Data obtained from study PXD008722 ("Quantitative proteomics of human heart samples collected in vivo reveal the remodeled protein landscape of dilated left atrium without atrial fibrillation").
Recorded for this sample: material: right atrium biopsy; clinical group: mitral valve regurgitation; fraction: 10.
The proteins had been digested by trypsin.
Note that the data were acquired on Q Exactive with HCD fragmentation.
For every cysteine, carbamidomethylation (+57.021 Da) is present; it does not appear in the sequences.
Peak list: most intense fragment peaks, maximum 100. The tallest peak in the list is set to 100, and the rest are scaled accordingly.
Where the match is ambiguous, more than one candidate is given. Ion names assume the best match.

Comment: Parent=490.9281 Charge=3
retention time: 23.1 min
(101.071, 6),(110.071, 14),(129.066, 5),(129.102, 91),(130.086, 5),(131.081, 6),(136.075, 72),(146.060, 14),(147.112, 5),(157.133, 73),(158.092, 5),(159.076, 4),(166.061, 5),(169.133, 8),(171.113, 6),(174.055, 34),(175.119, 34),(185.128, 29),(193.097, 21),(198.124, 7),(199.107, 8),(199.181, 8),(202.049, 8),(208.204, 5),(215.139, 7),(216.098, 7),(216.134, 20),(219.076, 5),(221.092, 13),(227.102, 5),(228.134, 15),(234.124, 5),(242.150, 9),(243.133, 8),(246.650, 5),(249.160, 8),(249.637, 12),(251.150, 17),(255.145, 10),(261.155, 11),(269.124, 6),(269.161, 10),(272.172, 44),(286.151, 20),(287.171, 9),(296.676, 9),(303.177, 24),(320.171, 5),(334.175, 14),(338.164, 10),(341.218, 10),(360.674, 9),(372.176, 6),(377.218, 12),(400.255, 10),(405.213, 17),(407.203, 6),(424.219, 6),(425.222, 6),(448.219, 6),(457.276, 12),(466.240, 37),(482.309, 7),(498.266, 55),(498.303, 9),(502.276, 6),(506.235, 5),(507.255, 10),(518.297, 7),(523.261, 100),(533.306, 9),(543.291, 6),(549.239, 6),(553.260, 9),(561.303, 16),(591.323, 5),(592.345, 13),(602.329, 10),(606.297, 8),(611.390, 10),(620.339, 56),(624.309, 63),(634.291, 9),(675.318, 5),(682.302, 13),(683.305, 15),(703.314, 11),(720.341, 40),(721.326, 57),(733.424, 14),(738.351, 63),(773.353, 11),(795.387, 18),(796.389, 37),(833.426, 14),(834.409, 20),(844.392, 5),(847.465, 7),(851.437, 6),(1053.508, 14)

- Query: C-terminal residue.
  Arginine [R].

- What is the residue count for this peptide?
  It has 13 residues.

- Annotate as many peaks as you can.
  y1 +R 175.119
y2 +Q 303.177
y3 +Y 466.240
y4 +G 523.261
y5 +T 624.309
y6 +N 738.351
y7 +L 851.437
b2 +SK 216.134
b3 +A 287.171
b4 +I 400.255
b5 +G 457.276
b6 +Y 620.339
b7 +L 733.424
b8 +N 847.465
y1-NH3 158.092
y2-NH3 286.151
y4-NH3 506.235
y5-H2O 606.297
y6-H2O 720.341
y6-NH3 721.326
y6-H2O^2+ 360.674
y7-H2O 833.426
y7-NH3 834.409
y9-H2O 1053.508
b2-H2O 198.124
b2-NH3 199.107
b3-H2O 269.161
b6-H2O 602.329
a6 592.345
int TG-CO 131.081
int TG 159.076
int IG 171.113
int GY-CO 193.097
int NT 216.098
int GY 221.092
int LN 228.134
int AIG 242.150
int IGY 334.175
int AIGY 405.213
int GYLN 448.219
Q immonium 101.071
Y immonium 136.075

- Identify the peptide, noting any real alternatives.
  SKAIGYLNTGYQR - confident, 99%
Likely co-fragmented peptide: ALLEEYNK (2+, m/z 490.26): y1 147.112, b2 185.128, y2 261.155, y3 424.219, y4 553.260, y5 682.302, y6 795.387